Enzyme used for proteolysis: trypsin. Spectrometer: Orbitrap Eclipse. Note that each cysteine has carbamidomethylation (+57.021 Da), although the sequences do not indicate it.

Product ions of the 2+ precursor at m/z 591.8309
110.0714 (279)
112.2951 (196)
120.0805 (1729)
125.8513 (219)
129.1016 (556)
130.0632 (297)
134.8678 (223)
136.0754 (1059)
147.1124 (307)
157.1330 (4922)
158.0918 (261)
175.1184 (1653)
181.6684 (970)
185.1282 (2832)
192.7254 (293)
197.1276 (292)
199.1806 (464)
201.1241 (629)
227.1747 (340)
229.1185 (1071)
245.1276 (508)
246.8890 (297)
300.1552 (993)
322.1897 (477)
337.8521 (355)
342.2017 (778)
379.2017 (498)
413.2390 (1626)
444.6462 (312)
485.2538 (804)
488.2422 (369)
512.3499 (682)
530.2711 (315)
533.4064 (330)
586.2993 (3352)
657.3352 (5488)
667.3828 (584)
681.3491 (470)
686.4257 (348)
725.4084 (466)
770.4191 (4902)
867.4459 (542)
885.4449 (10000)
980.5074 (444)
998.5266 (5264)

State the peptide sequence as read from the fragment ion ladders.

Since the precursor at m/z 591.8309 has charge 2+, its neutral mass is 1181.647 Da.

Stepping through the y ions from the C-terminus, beginning from water plus a proton (19.018):
y1 175.1184: +156.1006 = R
y2 322.1897: +147.0713 = F
y3 485.2538: +163.0641 = Y
y4 586.2993: +101.0455 = T
y5 657.3352: +71.0359 = A
y6 770.4191: +113.0839 = L/I
y7 885.4449: +115.0258 = D
y8 998.5266: +113.0817 = L/I
Delta mass, final y ion to intact peptide (MH+): 184.13 = a gap consistent with A + L/I

Series: b; read from: N-terminus; start: a proton (1.007):
b2 185.1282: +184.1209 = a gap consistent with A + L/I
b4 413.2390: +228.1108 = a gap consistent with D + L/I, or E + V, or M + P

The steps fix <184.1209>LDLATYFR, where a mass stands for residues that they leave open. I and L are not distinguished.

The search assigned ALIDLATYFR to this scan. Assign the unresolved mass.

184.1209 = AL (calculated 184.121)
The peptide's calculated mass is 1181.644 Da.

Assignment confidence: 0.99
Peak labels: {"F immonium": 120.0805, "Y immonium": 136.0754, "a2": 157.1330, "y1-NH3": 158.0918, "y1": 175.1184, "b2": 185.1282, "LI-CO internal": 199.1806, "ID-CO internal": 201.1241, "LI internal": 227.1747, "ID internal": 229.1185, "DLA internal": 300.1552, "y2": 322.1897, "LID internal": 342.2017, "b4": 413.2390, "y3": 485.2538, "y4": 586.2993, "y5": 657.3352, "y6": 770.4191, "y7": 885.4449, "y8": 998.5266}